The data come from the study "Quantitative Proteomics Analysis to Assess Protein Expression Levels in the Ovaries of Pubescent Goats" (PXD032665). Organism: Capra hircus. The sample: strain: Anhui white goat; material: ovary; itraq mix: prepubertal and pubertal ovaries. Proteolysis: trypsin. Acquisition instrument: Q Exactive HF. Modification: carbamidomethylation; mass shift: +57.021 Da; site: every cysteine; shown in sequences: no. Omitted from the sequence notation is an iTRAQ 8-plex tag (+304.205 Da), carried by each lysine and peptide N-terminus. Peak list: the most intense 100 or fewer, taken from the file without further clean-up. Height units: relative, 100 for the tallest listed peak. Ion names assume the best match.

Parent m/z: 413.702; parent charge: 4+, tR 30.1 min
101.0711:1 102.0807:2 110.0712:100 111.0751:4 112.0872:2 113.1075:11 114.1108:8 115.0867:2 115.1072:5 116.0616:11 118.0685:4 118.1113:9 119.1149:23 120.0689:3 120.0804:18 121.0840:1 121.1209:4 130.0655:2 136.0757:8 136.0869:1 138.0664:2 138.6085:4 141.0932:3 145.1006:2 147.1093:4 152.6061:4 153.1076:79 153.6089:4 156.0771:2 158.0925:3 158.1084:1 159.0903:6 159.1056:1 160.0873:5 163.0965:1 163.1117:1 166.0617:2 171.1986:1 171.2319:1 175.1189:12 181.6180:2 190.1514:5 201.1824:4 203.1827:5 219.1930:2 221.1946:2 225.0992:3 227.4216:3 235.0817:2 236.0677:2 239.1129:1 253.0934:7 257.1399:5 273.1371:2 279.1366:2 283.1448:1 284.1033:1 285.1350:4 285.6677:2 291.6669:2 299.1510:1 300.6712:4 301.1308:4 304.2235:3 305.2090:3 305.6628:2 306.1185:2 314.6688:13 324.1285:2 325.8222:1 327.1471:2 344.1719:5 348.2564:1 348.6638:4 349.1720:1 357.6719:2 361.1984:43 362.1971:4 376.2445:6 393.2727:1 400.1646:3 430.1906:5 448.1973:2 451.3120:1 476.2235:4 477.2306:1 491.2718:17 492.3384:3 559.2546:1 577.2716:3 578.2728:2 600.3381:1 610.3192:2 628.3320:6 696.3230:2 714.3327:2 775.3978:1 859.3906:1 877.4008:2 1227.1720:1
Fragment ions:
immonium H	110.0712
immonium H M+1	111.0751
immonium R-NH3	112.0872
tag reporter	113.1075
tag reporter	114.1108
tag reporter	115.1072
tag reporter	118.1113
tag reporter	119.1149
tag reporter	121.1209
immonium Y	136.0757
y1-NH3	158.0925
immonium W	159.0903
y1	175.1189
int(DH-CO)	225.0992
int(HT)	239.1129
int(DH)	253.0934
int(HF-CO)	257.1399
int(HF)	285.1350
int(YH)	301.1308
tag ion	305.2090
b3-H2O²⁺	305.6628
b3²⁺	314.6688
y2-NH3	344.1719
a1	348.2564
y5-H2O²⁺	348.6638
y5²⁺	357.6719
y2	361.1984
b1	376.2445
y6-H2O²⁺	430.1906
int(HFY)	448.1973
y3	476.2235
y3 M+1	477.2306
b2	491.2718
y4-H2O	559.2546
y4	577.2716
y4 M+1	578.2728
a3	600.3381
b3-H2O	610.3192
b3	628.3320
y5-H2O	696.3230
y5	714.3327
b4	775.3978
y6-H2O	859.3906
y6	877.4008
Possible sequences:
1. ADHFYHTDWR (0.99)
Mods: only the fixed ones
Chemical formula: C69[13C]7H102N21[15N]O20
Calculated mass: 1650.7846 Da
Share of listed intensity explained: 61%
Specificity: one end was not made by the enzyme
Order not fixed by the main ion series: none